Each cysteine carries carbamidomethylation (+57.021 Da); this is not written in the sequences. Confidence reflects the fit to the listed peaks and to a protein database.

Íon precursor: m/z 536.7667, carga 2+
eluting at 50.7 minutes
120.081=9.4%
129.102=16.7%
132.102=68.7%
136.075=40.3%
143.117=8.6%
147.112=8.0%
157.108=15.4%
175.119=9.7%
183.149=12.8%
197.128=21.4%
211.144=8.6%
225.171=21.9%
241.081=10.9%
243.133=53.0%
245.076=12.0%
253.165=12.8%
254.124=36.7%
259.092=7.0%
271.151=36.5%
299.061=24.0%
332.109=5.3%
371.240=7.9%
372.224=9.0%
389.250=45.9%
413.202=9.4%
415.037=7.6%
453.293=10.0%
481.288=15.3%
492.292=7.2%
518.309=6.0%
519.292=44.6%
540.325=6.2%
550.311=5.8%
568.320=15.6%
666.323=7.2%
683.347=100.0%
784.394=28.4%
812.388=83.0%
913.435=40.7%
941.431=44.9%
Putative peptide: NRPLSDEEL 99%
Chemical formula: C44H73N13O18 | Intensity explained: 66% | Backbone bonds with an ion: 6 of 8 | Neutral mass: 1071.519 Da | Cleavage: one end was not made by the enzyme | Residues whose order the peaks leave open: N1-R2, P3-L4
Assignments:
132.102 → y_1
183.149 → int. PL-CO
211.144 → int. PL
241.081 → int. EE-H2O
243.133 → y_2-H2O
245.076 → int. DE
254.124 → b_2-NH3
259.092 → int. EE
271.151 → b_2
332.109 → int. SDE
413.202 → int. PLSD
453.293 → a_4
481.288 → b_4
540.325 → a_5
550.311 → b_5-H2O
568.320 → b_5
666.323 → b_6-NH3
683.347 → b_6
784.394 → a_7
812.388 → b_7
913.435 → a_8
941.431 → b_8

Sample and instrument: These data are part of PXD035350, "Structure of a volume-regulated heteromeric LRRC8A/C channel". The study covers Homo sapiens and Mus musculus. Peptides were produced with trypsin as the protease. Which instrument? Orbitrap Exploris 480.